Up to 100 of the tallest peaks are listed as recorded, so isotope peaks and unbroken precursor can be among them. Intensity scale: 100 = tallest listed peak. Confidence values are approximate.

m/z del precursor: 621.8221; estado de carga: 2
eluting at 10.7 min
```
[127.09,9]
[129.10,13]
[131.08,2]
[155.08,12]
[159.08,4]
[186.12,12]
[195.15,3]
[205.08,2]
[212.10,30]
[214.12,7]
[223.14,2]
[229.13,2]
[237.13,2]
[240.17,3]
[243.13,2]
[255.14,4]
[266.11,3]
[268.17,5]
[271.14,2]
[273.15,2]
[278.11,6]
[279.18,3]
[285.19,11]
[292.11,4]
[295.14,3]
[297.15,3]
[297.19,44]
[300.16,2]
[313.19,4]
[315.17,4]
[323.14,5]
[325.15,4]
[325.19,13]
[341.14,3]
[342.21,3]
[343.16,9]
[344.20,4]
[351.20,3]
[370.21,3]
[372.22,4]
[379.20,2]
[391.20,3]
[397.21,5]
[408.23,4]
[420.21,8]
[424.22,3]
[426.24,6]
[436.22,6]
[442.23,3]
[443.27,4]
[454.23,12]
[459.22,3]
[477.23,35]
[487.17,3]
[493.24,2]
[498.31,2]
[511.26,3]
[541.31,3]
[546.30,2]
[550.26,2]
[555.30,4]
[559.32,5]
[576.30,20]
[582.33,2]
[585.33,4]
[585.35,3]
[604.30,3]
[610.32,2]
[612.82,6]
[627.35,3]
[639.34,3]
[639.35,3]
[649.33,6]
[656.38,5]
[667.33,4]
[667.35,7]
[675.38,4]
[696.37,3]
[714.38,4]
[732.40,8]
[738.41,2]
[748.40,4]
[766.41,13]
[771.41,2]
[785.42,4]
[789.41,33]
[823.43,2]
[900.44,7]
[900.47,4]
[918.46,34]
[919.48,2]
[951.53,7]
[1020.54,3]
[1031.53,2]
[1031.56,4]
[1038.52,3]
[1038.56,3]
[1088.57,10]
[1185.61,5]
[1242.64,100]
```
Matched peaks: 1242.64: precursor | 297.19: a4 | 477.23: y5 | 918.46: y10 | 789.41: y9 | 212.10: b3 | 576.30: y6 | 766.41: b9 | 325.19: b4 | 454.23: b5 | 155.08: b2 | 186.12: internal GK | 285.19: internal VGK | 1088.57: y12 | 343.16: internal EGGV | 127.09: a2 | 420.21: y4 | 732.40: y8 | 900.44: y10-H2O | 214.12: internal GGV | 951.53: b11 | 426.24: a5 | 649.33: b8-H2O | 612.82: precursor-H2O++ | 436.22: b5-H2O | 268.17: internal PGL | 397.21: internal PGLE | 1185.61: y13 | 555.30: b13++ | 667.33: b8 | 159.08: internal SA | 675.38: y7 | 313.19: internal GGVV | 748.40: b9-H2O | 292.11: y3 | 714.38: y8-H2O | 372.22: internal VGKS | 344.20: internal GKSA | 1038.56: b12 | 511.26: b6 | 1020.54: b12-H2O | 459.22: y5-H2O | 300.16: internal GLE | 738.41: a9 | 131.08: internal SA-CO | 493.24: b6-H2O | 823.43: b10 | 771.41: y9-H2O | 546.30: b13-H2O++ | 243.13: internal LE | 205.08: y2 | 1031.53: y11 | 550.26: b7-H2O
Best match: GPGLEGGVVGKSAD
Confidence: 99%
Lower-ranked matches: none
Calculated mass: 1241.6252 Da
Protein: Filamin-A (FLNA, P21333)
Protein positions: 583-596
Taxon: Homo sapiens
Measured neutral mass: 1241.630 Da

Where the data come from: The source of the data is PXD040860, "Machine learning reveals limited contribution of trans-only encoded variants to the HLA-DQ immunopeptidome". Derived from Homo sapiens. Recorded for this sample: run type: fraction series; strain: IHW09090; material: HLA-homozygous B lymphoblastoid cells; medium: RPMI with 15% fetal bovine serum and sodium pyruvate; extract: HLA-DQ-bound peptides (SPVL3 antibody affinity eluate); fraction: RP-HPLC fraction 17. Sample preparation did not include digestion with a protease. Run on TripleTOF 5600.